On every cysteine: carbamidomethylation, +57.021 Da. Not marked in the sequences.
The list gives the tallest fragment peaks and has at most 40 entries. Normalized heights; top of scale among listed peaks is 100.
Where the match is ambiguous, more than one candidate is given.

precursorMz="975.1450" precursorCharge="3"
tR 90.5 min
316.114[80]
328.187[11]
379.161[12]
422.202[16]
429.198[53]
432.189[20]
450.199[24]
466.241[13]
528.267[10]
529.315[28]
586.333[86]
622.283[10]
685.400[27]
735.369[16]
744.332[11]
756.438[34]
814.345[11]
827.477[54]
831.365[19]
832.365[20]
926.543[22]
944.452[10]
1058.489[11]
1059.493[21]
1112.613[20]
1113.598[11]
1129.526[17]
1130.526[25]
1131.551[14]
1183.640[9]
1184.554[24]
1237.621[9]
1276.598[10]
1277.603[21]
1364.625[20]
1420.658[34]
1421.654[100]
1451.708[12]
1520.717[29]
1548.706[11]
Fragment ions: 529.315 y5 | 586.333 y6 | 685.400 y7 | 756.438 y8 | 827.477 y9 | 926.543 y10 | 1112.613 y12 | 1183.640 y13 | 1237.621 y26²⁺ | 379.161 b4 | 450.199 b5 | 1184.554 b13 | 1451.708 b16 | 432.189 b5-H2O | 422.202 a5
Peptide call: AGSYAPPPGASDLPGLECAGEVAAVGPGVTR, fairly high
Modified residues: only the fixed ones; Theoretical neutral mass: 2922.4182 Da; Precursor error: -1.7 ppm; Backbone bonds with an ion: 12 of 30; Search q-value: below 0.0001; From protein: Alcohol dehydrogenase, zinc-binding domain protein (Pden_2269, A1B4B7); Protein's organism: Paracoccus denitrificans; Residues whose order the peaks leave open: A1-Y4, P6-L13, P14-L16, E17-C18, G20-E21, P27-R31
Likely interfering peptide: DAELVGSFANLSYDQYR, charge 2, m/z 974.46; its peaks: 316.114 b3 | 429.198 b4 | 466.241 y3 | 528.267 b5 | 744.332 y5 | 831.365 y6 | 944.452 y7 | 1058.489 y8 | 1129.526 y9 | 1276.598 y10 | 1420.658 y12

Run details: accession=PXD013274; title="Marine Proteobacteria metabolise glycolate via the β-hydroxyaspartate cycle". The origin of the sample is Paracoccus denitrificans PD1222. The sample: strain: PD1222; material: cells; time: mid-exponential phase; extract: SDS lysate, tryptic peptides (SP3). Cleavage enzyme: trypsin. Analysis was carried out on Q Exactive.